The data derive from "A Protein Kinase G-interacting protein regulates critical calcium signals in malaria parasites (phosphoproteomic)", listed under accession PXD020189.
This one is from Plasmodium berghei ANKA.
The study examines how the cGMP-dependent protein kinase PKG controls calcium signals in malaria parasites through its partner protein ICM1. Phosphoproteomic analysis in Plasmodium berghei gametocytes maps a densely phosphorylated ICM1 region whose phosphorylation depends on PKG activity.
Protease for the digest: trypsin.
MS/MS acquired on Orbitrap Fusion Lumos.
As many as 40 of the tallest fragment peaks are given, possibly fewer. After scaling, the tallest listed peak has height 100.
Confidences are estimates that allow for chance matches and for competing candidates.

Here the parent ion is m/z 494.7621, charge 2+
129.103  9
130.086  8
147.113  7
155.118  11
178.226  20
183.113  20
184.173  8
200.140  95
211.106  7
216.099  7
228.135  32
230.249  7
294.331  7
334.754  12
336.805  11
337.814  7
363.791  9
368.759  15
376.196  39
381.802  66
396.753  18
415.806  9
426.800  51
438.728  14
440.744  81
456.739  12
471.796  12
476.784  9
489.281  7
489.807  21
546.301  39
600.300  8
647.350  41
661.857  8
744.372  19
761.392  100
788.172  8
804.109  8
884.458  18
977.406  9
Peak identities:
m/z 376.196: y4
m/z 489.281: y5 +I
m/z 546.301: y6 +G
m/z 647.350: y7 +T
m/z 761.392: y8 +N
m/z 228.135: b2 +NL
m/z 744.372: y8-NH3
m/z 211.106: b2-NH3
m/z 200.140: a2
m/z 216.099: int(NT)
Match: NLNTGIGGSR (prob. 99%)
Modifications: none; Molecular formula: C39H69N15O15; Calculated monoisotopic mass: 987.5098 Da; Precursor mass error: -0.1 ppm; Matched intensity: 43%; Cleavages seen: 5 of 9; Protein: Dynein heavy chain, putative (PBANKA_0416100, A0A509AED0); Position in protein: 3689-3698; Order taken from the database: N1-L2, G7-R10